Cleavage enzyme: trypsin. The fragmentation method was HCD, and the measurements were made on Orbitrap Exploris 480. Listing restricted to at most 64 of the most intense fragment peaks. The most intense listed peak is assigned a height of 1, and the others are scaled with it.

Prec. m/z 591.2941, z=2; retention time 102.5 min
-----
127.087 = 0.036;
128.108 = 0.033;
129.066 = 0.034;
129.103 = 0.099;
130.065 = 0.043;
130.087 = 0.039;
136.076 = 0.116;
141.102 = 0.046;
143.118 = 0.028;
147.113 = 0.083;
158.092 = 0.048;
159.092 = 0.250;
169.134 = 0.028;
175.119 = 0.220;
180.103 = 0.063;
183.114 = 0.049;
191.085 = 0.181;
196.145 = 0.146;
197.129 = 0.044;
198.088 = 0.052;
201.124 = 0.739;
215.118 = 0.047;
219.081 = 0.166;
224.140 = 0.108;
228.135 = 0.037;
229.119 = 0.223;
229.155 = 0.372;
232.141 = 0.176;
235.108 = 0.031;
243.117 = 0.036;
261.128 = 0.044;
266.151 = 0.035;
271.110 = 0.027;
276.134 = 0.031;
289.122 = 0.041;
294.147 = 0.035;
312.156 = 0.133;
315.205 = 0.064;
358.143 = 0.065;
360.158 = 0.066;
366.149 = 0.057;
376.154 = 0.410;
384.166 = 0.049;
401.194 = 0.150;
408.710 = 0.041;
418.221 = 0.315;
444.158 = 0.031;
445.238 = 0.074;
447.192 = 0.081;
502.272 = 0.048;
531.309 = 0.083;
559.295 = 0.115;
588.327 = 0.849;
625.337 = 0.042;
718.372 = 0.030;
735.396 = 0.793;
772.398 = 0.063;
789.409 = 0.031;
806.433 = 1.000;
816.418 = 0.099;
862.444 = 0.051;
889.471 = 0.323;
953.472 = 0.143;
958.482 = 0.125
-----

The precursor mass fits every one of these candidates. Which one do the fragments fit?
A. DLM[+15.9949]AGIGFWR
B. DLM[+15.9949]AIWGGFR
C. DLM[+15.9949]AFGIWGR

C
Count of matched b and y ions: 7 for A, 7 for B and 11 for C.

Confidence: very strong, 99%
Marked peaks:
  806.433 y7
  588.327 y5
  735.396 y6
  201.124 a2
  376.154 b3
  889.471 y8-64
  418.221 y3
  159.092 immonium W
  229.119 b2
  175.119 y1
  191.085 int(M[+15.9949]A-28)
  232.141 y2
  219.081 int(M[+15.9949]A)
  401.194 y3-17
  953.472 y8
  312.156 b3-64
  559.295 prec-64^2
  531.309 y4
  447.192 b4
  358.143 b3-18
  366.149 int(M[+15.9949]AF)
  158.092 y1-17
  261.128 int(LM[+15.9949])
  276.134 int(AFG)
  789.409 y7-17
  718.372 y6-17